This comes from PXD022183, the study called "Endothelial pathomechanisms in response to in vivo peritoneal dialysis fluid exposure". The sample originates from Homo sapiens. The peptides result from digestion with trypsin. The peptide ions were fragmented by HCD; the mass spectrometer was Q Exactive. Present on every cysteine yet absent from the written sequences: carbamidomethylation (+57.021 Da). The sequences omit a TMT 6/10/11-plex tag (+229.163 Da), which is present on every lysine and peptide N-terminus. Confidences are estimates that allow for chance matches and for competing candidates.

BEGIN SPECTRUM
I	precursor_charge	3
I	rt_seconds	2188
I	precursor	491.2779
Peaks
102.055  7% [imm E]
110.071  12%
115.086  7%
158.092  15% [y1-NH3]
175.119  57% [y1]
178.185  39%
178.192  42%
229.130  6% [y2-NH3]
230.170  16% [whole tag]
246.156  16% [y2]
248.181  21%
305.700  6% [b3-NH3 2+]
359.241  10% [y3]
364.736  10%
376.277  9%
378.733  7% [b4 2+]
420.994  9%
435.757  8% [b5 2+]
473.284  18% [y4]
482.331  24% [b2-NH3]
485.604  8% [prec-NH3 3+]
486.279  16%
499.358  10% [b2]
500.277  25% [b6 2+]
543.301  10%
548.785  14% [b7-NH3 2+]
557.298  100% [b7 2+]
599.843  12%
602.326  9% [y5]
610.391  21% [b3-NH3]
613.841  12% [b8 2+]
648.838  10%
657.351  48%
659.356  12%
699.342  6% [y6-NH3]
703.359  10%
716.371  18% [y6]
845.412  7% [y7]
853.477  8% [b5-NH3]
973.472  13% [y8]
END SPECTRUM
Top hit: LRQENENLAR
Reliability: confident, 99%
Runners-up: none
Formula: C58[13C]4H107N20[15N]O20
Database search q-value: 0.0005
From protein: Myocilin (MYOC, Q99972)
Location: 159-168
Organism: Homo sapiens
Neutral mass: 1470.812 Da
Residues whose order the peaks leave open: L1-R2